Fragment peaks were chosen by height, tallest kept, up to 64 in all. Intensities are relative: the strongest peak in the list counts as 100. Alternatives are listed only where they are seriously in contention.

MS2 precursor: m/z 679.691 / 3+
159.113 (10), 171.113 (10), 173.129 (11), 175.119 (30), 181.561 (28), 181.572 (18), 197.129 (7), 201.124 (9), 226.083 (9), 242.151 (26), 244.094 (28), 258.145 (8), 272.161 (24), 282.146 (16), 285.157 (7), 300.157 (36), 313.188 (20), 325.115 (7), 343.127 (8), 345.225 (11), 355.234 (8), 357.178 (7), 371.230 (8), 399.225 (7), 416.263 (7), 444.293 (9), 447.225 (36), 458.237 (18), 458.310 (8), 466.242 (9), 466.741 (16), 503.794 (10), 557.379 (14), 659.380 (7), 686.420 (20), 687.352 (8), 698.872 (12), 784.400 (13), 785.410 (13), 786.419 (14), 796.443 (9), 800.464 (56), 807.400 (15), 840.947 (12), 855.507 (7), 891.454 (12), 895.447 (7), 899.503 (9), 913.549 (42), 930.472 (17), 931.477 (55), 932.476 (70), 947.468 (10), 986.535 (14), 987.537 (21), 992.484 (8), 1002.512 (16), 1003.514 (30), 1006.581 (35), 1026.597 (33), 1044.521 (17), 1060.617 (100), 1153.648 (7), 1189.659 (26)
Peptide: DQLGNLENFPIHNSK[Acetyl]LR
Assignment confidence: 90%
Elemental formula: C89H141N27O28
Bonds covered: 9 of 16
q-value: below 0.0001
Protein match: Homeostatic regulator of DAG (CRM2, Q12275)
Protein's organism: Saccharomyces cerevisiae
Observed mass: 2036.051 Da
Order taken from the database: D1-Q2, G4-L6, E7-N8, P10-I11, N13-S14, K15-L16
Interpreted peaks:
- 175.119: y1
- 458.310: y3
- 659.380: y5
- 796.443: y6
- 1006.581: y8
- 503.794: y8^2+
- 1153.648: y9
- 698.872: y11^2+
- 840.947: y14^2+
- 244.094: b2
- 357.178: b3
- 226.083: b2-H2O

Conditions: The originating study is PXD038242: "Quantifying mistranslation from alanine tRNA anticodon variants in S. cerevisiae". Derived from Saccharomyces cerevisiae. Recorded for this sample: material: cells; medium: medium lacking leucine and uracil. Digested with trypsin. Acquired on Orbitrap Eclipse with HCD.